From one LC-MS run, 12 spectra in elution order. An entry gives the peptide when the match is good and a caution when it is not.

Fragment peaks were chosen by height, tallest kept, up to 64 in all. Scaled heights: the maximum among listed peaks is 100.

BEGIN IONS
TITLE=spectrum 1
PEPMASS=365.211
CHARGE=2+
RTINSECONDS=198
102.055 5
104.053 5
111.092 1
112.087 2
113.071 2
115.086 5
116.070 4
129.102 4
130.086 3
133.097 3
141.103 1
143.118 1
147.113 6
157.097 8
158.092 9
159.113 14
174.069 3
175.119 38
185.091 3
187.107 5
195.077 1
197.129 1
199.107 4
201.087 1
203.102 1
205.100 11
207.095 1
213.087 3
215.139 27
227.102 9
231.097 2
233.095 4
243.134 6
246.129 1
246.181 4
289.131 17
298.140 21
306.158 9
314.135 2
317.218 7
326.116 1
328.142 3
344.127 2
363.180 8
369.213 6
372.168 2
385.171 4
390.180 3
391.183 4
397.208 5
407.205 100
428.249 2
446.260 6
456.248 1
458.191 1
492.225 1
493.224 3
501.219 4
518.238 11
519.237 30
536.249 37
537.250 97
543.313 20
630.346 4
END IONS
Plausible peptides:
1. VSPEAVK 0.90
Observed mass: 728.407 Da
Residues the ladder does not order: none
Marked peaks: y(1) at 147.11; y(2) at 246.18; y(3) at 317.22; y(4) at 446.26; y(5) at 543.31; y(6) at 630.35; b(2) at 187.11; y(1)-H2O at 129.10; y(1)-NH3 at 130.09; y(4)-H2O at 428.25; a(2) at 159.11; immonium E at 102.06

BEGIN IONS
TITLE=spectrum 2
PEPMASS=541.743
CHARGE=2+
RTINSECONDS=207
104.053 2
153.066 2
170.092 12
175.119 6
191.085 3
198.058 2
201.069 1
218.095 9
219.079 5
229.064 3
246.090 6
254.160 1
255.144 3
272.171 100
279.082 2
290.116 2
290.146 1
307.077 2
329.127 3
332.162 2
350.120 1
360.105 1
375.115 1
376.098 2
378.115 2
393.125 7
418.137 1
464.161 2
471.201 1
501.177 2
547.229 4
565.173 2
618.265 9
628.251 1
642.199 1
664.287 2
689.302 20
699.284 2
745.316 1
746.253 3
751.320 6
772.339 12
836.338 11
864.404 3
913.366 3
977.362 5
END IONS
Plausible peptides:
1. M(ox)ALSTASDDR 0.90
Observed mass: 1081.471 Da
Residues the ladder does not order: M1-A2, T5-D8
Marked peaks: y(1) at 175.12; y(2) at 290.15; y(6) at 664.29; y(7) at 751.32; y(8) at 864.40; b(2) at 219.08; b(3) at 332.16; b(2)-H2O at 201.07; a(2) at 191.09; immonium M at 104.05

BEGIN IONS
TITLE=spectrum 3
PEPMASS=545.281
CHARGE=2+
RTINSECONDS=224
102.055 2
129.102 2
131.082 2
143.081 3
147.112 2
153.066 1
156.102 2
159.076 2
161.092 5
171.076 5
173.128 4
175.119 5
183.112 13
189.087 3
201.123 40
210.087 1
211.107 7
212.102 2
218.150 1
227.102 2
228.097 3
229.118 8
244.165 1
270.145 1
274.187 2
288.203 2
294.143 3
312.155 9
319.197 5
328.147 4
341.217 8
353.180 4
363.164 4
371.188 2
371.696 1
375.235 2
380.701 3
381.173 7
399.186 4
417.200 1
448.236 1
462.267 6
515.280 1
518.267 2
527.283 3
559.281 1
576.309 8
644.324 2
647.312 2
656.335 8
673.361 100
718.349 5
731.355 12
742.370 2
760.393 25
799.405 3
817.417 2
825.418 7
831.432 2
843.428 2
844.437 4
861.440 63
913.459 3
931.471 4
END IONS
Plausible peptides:
1. EVTSPNSTVR 0.99
Observed mass: 1088.547 Da
Residues the ladder does not order: E1-V2
Marked peaks: y(1) at 175.12; y(2) at 274.19; y(3) at 375.24; y(4) at 462.27; y(5) at 576.31; y(6) at 673.36; y(7) at 760.39; y(7)++ at 380.70; y(8) at 861.44; b(2) at 229.12; b(4) at 417.20; y(5)-NH3 at 559.28; y(6)-NH3 at 656.34; y(7)-H2O++ at 371.70; y(8)-H2O at 843.43; b(2)-H2O at 211.11; b(3)-H2O at 312.16; b(4)-H2O at 399.19; a(1) at 102.06; a(2) at 201.12; internal-TS-CO at 161.09; internal-TS-H2O at 171.08; internal-TS at 189.09; internal-PN at 212.10

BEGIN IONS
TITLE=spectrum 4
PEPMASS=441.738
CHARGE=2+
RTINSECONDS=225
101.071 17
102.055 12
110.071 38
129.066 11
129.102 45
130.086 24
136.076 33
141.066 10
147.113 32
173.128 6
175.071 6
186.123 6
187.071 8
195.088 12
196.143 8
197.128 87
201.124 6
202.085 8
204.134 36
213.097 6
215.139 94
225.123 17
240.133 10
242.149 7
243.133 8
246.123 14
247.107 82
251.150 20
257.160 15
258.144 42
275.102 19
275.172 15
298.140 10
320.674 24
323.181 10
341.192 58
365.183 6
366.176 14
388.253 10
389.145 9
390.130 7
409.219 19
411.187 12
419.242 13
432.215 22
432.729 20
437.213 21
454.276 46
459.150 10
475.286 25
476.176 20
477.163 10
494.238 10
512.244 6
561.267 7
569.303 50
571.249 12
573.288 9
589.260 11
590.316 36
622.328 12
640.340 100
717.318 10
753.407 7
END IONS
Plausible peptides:
1. ELADLHGK 0.99
Observed mass: 881.461 Da
Residues the ladder does not order: E1-L2
Marked peaks: y(1) at 147.11; y(2) at 204.13; y(3) at 341.19; y(4) at 454.28; y(5) at 569.30; y(6) at 640.34; y(6)++ at 320.67; b(2) at 243.13; y(1)-H2O at 129.10; y(1)-NH3 at 130.09; y(2)-H2O at 186.12; y(3)-H2O at 323.18; y(6)-H2O at 622.33; b(2)-H2O at 225.12; b(4)-H2O at 411.19; a(1) at 102.06; a(2) at 215.14; parent-H2O++ at 432.73; internal-AD at 187.07; internal-HG at 195.09; internal-LH at 251.15; internal-DLH at 366.18; internal-ADLH at 437.21; immonium H at 110.07

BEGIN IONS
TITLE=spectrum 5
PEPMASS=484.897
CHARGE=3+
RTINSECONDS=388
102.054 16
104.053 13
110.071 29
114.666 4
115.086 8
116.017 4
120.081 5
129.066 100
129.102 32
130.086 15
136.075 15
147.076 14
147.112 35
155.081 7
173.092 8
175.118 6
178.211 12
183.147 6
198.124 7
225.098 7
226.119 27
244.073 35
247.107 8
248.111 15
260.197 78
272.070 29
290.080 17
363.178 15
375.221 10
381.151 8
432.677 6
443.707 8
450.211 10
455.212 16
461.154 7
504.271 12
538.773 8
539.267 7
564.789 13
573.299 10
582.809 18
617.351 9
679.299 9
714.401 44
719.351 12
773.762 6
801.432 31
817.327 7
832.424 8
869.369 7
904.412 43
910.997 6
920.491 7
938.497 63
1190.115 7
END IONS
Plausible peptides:
1. EC(cam)PQHSPLEDIK 0.99
Observed mass: 1451.669 Da
Residues the ladder does not order: E1-C2, P3-Q4
Marked peaks: y(1) at 147.11; y(2) at 260.20; y(3) at 375.22; y(4) at 504.27; y(5) at 617.35; y(6) at 714.40; y(7) at 801.43; y(8) at 938.50; b(2) at 290.08; y(1)-H2O at 129.10; y(1)-NH3 at 130.09; y(8)-H2O at 920.49; y(10)-H2O++ at 573.30; b(2)-H2O at 272.07; a(1) at 102.05; internal-PQ-CO at 198.12; internal-HS at 225.10; internal-PQ at 226.12; internal-PQH at 363.18; internal-PQHS at 450.21; internal-PLED at 455.21; immonium H at 110.07

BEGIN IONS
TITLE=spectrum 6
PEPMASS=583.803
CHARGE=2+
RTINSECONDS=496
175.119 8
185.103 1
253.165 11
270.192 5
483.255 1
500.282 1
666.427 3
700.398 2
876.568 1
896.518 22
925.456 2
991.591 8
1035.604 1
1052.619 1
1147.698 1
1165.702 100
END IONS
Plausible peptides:
1. LQMLQTNYR 0.90
Observed mass: 1165.591 Da
Residues the ladder does not order: L1-Q2, M3-Y8
Marked peaks: y(1) at 175.12; y(7) at 925.46
Further peaks fit a co-eluting peptide: IRPVSLPIDR [z=2] - b(2) at 270.19; y(4) at 500.28; b(6) at 666.43; y(6) at 700.40; b(8) at 876.57; y(8) at 896.52; b(9) at 991.59; y(9) at 1052.62

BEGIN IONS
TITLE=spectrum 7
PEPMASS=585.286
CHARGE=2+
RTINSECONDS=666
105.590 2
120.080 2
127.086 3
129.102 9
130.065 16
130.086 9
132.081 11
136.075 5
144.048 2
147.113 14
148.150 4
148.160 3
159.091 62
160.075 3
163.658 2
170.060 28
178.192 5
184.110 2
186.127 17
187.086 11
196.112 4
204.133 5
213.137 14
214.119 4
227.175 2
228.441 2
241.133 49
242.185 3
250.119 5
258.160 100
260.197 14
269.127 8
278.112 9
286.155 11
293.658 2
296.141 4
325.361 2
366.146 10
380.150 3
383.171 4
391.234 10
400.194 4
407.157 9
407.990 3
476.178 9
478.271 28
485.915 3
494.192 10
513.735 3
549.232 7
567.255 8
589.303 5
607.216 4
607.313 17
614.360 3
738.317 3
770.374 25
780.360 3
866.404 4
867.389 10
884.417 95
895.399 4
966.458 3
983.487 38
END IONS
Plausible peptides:
1. WVNYESMLK 0.99
Observed mass: 1168.557 Da
Residues the ladder does not order: none
Marked peaks: y(1) at 147.11; y(2) at 260.20; y(3) at 391.23; y(4) at 478.27; y(5) at 607.31; y(6) at 770.37; y(7) at 884.42; y(8) at 983.49; b(2) at 286.16; b(3) at 400.19; y(1)-H2O at 129.10; y(1)-NH3 at 130.09; y(2)-H2O at 242.19; y(5)-H2O at 589.30; y(7)-H2O at 866.40; y(7)-NH3 at 867.39; y(8)-NH3 at 966.46; b(3)-NH3 at 383.17; a(2) at 258.16; internal-VN at 214.12; internal-NY-CO at 250.12; internal-NY at 278.11; internal-NYE at 407.16; immonium Y at 136.08; immonium W at 159.09

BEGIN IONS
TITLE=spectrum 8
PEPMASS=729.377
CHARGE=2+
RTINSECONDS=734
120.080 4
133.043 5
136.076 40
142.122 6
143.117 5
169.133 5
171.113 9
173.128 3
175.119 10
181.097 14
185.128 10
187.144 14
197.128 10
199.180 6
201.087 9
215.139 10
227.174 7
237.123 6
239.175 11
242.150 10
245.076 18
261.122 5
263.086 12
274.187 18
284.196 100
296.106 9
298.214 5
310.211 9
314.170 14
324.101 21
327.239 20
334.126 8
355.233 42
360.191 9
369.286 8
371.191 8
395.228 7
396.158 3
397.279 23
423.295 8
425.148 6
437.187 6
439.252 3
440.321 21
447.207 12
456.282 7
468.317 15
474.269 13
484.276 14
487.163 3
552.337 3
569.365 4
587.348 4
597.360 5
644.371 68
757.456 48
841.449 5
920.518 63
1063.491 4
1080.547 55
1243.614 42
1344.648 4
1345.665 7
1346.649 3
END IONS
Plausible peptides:
1. ITYC(cam)YLGIAEVR 0.99
Observed mass: 1456.739 Da
Residues the ladder does not order: A9-E10
Marked peaks: y(1) at 175.12; y(2) at 274.19; y(4) at 474.27; y(5) at 587.35; y(6) at 644.37; y(7) at 757.46; y(8) at 920.52; y(9) at 1080.55; y(10) at 1243.61; y(11) at 1344.65; b(2) at 215.14; b(2)-H2O at 197.13; b(3)-H2O at 360.19; a(2) at 187.14; internal-LG-CO at 143.12; internal-LG at 171.11; internal-IA at 185.13; internal-AE at 201.09; internal-GIA at 242.15; internal-LGI at 284.20; internal-YC(cam)-CO at 296.11; internal-IAE at 314.17; internal-YC(cam) at 324.10; internal-LGIA at 355.23; internal-GIAE at 371.19; internal-TYC(cam) at 425.15; internal-C(cam)YL at 437.19; internal-YC(cam)Y at 487.16; immonium C(cam) at 133.04; immonium Y at 136.08

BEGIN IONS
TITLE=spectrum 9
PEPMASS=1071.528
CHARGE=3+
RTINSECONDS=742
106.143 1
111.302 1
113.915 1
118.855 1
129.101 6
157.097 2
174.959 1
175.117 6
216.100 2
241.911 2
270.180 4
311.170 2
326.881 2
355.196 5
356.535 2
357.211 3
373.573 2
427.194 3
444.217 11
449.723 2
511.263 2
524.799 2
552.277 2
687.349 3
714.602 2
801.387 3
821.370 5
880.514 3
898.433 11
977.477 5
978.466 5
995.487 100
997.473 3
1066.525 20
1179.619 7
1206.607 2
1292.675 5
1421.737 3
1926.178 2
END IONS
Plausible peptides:
1. GVLSQAM(ox)VMC(cam)ASSPEKVEILAPPNGSVPGDR 0.45
2. GVLSQAMVM(ox)C(cam)ASSPEKVEILAPPNGSVPGDR 0.40
Observed mass: 3211.562 Da
Marked peaks (top candidate): y(1) at 175.12; y(4) at 444.22; y(7) at 687.35; y(8) at 801.39; y(9) at 898.43; y(9)++ at 449.72; y(10) at 995.49; y(11) at 1066.53; y(12) at 1179.62; y(13) at 1292.68; y(14) at 1421.74; b(2) at 157.10; b(3) at 270.18; b(4) at 357.21; b(23)++ at 1206.61; y(4)-NH3 at 427.19; y(10)-H2O at 977.48; y(10)-NH3 at 978.47; a(2) at 129.10; internal-PEK at 355.20; internal-PPNGSV at 552.28

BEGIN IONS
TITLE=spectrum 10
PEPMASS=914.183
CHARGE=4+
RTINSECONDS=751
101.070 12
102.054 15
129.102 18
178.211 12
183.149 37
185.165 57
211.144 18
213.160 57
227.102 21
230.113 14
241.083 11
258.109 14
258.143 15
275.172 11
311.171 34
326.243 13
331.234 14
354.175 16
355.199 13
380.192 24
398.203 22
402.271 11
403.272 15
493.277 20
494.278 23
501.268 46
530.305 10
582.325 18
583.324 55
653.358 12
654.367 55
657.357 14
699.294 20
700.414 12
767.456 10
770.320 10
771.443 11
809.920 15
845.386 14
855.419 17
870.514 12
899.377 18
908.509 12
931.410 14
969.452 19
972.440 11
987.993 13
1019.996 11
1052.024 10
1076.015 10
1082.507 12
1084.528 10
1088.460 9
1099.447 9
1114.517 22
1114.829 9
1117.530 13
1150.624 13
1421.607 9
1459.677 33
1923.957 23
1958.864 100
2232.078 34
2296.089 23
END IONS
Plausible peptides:
1. QEELDAMTQALQEQDSAFGAVHAQM(ox)HAAVGQLGR 0.90
Observed mass: 3652.703 Da
Residues the ladder does not order: Q1-E2, E3-Q12, E13-Q14, S16-F18, G19-M25, A28-V29, G30-R34
Marked peaks: y(5) at 530.31; y(7) at 700.41; y(8) at 771.44; y(9) at 908.51; y(16)++ at 809.92; y(19) at 1923.96; y(20)++ at 1020.00; y(22) at 2296.09; b(2) at 258.11; y(20)-CH4SO++ at 987.99; b(2)-NH3 at 241.08; a(1) at 101.07; a(2) at 230.11; immonium E at 102.05

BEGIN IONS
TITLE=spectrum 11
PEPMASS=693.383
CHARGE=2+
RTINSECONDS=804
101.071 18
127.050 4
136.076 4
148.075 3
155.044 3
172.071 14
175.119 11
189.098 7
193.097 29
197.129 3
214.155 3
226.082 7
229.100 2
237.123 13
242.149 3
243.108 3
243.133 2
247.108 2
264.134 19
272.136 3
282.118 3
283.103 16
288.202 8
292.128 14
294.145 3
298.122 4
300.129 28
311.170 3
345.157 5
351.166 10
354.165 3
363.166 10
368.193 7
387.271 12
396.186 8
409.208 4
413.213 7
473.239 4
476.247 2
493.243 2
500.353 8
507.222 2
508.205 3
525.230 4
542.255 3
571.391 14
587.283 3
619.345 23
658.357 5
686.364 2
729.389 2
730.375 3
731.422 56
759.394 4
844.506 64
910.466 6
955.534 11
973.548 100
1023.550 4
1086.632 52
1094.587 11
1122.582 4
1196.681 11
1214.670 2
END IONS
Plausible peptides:
1. ANQVEIC(cam)ALVLR 0.99
Observed mass: 1384.751 Da
Residues the ladder does not order: A1-V4
Marked peaks: y(1) at 175.12; y(2) at 288.20; y(3) at 387.27; y(4) at 500.35; y(5) at 571.39; y(6) at 731.42; y(7) at 844.51; y(8) at 973.55; b(4) at 413.21; b(5) at 542.26; y(8)-H2O at 955.53; b(4)-NH3 at 396.19; b(5)-NH3 at 525.23; internal-NQ at 243.11; internal-EI at 243.13; internal-IC(cam)A at 345.16; immonium Q at 101.07

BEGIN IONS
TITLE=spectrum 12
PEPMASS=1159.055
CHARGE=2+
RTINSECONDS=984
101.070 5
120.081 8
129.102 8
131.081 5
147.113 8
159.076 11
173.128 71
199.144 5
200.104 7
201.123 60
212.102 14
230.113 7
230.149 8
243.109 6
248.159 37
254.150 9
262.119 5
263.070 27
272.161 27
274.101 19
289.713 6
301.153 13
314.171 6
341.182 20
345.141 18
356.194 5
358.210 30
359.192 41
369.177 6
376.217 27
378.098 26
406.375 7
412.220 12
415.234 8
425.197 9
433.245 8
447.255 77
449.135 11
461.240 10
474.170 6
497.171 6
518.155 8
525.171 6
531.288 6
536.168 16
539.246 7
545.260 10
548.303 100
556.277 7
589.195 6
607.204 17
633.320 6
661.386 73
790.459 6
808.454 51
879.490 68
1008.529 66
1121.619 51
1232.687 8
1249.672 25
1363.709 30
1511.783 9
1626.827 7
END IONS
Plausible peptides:
1. SIASADM(ox)DFNQLEAFLTAQTK 0.99
Observed mass: 2316.095 Da
Residues the ladder does not order: S1-I2, A5-D6, M7-F9
Marked peaks: y(1) at 147.11; y(2) at 248.16; y(3) at 376.22; y(4) at 447.26; y(5) at 548.30; y(6) at 661.39; y(7) at 808.45; y(8) at 879.49; y(9) at 1008.53; y(10) at 1121.62; y(11) at 1249.67; y(12) at 1363.71; b(2) at 201.12; b(3) at 272.16; b(4) at 359.19; b(6) at 545.26; y(1)-H2O at 129.10; y(2)-H2O at 230.15; y(3)-H2O at 358.21; b(3)-H2O at 254.15; b(4)-H2O at 341.18; b(5)-H2O at 412.22; a(2) at 173.13; internal-AS-CO at 131.08; internal-AS at 159.08; internal-AQ at 200.10; internal-QT-H2O at 212.10; internal-QT at 230.11; internal-NQ at 243.11; internal-FN at 262.12; internal-DM(ox) at 263.07; internal-SAD at 274.10; internal-TAQ at 301.15; internal-LEA at 314.17; internal-ASAD at 345.14; internal-NQL at 356.19; internal-DM(ox)D at 378.10; internal-AFLT at 433.25; internal-ADM(ox)D at 449.14; internal-LEAF at 461.24; immonium Q at 101.07; immonium F at 120.08

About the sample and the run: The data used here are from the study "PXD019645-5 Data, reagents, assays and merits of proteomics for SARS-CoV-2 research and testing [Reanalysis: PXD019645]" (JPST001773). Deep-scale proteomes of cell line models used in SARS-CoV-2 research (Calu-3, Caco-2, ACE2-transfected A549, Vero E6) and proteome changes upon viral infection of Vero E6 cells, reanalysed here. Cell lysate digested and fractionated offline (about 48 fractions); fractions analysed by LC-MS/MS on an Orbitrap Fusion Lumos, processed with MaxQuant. Cleaved with trypsin. Instrument of acquisition: Orbitrap Fusion Lumos.